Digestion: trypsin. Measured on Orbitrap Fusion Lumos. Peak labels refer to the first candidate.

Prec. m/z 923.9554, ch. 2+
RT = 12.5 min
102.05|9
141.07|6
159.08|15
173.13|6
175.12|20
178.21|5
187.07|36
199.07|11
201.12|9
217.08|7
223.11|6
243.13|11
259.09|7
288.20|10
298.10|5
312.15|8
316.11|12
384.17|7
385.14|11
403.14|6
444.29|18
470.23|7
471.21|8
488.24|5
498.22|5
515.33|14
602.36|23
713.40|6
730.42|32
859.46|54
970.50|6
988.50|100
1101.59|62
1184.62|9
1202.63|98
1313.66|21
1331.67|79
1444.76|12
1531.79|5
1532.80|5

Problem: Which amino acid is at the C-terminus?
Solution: It is arginine (R).

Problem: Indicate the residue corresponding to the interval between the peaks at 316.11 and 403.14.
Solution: The step is 87.03; serine (S) has residue mass 87.03 and matches it.

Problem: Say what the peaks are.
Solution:
- y1, 175.12
- y2, 288.20
- y4, 444.29
- y5, 515.33
- y6, 602.36
- y7, 730.42
- y8, 859.46
- y9, 988.50
- y10, 1101.59
- y11, 1202.63
- y12, 1331.67
- y13, 1444.76
- y14, 1531.79
- b2, 187.07
- b3, 316.11
- b4, 403.14
- y7-NH3, 713.40
- y9-H2O, 970.50
- y11-H2O, 1184.62
- y12-H2O, 1313.66
- b3-H2O, 298.10
- b4-H2O, 385.14
- b5-H2O, 498.22
- a2, 159.08
- internal SL-CO, 173.13
- internal ES-H2O, 199.07
- internal SL, 201.12
- internal ES, 217.08
- internal LE, 243.13
- internal EE, 259.09
- imm E, 102.05

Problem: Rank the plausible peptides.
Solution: GEESLETLEEQSAGVIR
Probability correct: 99%
Other candidates: none in contention

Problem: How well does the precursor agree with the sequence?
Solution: The deviation from the calculated m/z of 923.9551 is +0.3 ppm.

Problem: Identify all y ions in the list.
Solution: y1, y2, y4, y5, y6, y7, y8, y9, y10, y11, y12, y13 and y14.

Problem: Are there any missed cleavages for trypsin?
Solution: There are none.

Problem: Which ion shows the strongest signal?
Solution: m/z 988.50: y9, the last 9 residues (EEQSAGVIR), charge 1+.